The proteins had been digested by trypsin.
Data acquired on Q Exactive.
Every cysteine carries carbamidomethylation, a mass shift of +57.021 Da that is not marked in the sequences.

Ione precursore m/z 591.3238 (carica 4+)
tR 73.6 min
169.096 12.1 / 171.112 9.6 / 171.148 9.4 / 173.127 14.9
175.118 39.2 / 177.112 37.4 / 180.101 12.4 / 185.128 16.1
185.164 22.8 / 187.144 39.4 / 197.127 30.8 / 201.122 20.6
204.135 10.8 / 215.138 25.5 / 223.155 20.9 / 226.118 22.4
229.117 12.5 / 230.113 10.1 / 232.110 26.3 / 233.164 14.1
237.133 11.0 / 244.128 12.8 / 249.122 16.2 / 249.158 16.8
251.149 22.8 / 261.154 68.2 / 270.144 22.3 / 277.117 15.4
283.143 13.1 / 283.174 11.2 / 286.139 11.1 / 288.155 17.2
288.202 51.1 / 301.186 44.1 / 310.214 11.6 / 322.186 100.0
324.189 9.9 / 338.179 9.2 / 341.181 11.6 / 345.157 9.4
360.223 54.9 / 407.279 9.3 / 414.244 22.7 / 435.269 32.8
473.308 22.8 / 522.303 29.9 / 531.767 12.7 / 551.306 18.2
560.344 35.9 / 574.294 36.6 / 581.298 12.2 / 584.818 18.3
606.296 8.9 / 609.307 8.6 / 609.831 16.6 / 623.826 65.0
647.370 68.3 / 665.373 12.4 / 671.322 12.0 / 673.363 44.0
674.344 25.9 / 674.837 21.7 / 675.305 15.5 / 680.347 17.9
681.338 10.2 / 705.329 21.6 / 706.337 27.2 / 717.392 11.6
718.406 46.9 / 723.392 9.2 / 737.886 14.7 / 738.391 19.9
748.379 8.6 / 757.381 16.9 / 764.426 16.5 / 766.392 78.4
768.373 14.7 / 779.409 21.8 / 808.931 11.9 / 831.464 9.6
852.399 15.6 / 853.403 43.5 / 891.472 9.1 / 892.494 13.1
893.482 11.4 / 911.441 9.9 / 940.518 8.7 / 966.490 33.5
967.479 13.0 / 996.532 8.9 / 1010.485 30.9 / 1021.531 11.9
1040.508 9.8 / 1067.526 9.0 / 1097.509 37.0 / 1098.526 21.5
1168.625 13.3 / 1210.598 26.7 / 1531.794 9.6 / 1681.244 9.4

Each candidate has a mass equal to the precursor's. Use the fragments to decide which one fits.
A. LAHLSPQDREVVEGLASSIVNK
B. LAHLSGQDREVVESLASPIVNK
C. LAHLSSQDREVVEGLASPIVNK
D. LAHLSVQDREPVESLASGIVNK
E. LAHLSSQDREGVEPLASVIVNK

Candidate A, LAHLSPQDREVVEGLASSIVNK.

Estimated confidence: very strong, 99%
Fragment assignments: b2 (185.128), y2-NH3 (244.128), y2 (261.154), SSI-H2O internal (270.144), VEG internal (286.139), SSI internal (288.155), b3 (322.186), y6^2 (324.189), HLS internal (338.179), y3 (360.223), b4 (435.269), y4 (473.308), b5 (522.303), y5 (560.344), b10^2 (574.294), b11^2 (623.826), y6 (647.370), b12^2 (673.363), y7 (718.406), b13^2 (737.886), b13^2 isotope (738.391), b14-H2O^2 (757.381), b14^2 (766.392), b14 (1531.794)